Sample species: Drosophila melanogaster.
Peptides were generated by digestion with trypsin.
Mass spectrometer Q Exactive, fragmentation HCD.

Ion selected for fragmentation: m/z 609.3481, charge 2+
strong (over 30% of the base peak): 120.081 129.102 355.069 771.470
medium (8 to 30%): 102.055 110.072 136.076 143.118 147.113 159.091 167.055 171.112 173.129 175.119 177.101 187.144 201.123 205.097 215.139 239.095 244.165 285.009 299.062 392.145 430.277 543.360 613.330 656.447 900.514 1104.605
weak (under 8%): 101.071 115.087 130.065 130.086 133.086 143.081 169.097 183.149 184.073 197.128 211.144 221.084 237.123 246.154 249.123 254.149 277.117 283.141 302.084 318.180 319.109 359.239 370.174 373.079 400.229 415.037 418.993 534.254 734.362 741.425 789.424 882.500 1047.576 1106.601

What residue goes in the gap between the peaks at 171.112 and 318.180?
The peaks are 147.068 apart, matching phenylalanine (F) with residue mass 147.068.

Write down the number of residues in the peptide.
The peptide has 11 residues.

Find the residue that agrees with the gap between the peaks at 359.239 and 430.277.
A residue mass of 71.037, that of alanine (A), matches the observed gap of 71.038.

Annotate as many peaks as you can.
175.119 y1, 246.154 y2, 359.239 y3, 430.277 y4, 543.360 y5, 656.447 y6, 771.470 y7, 900.514 y8, 1047.576 y9, 1104.605 y10, 171.112 b2, 318.180 b3, 882.500 y8-18, 143.118 a2, 177.101 GF-28 internal, 205.097 GF internal, 249.123 FE-28 internal, 277.117 FE internal, 392.145 FED internal, 102.055 imm(E), 120.081 imm(F)

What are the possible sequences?
IGFEDILAIAR
Match confidence: 99%

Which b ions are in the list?
b2 and b3.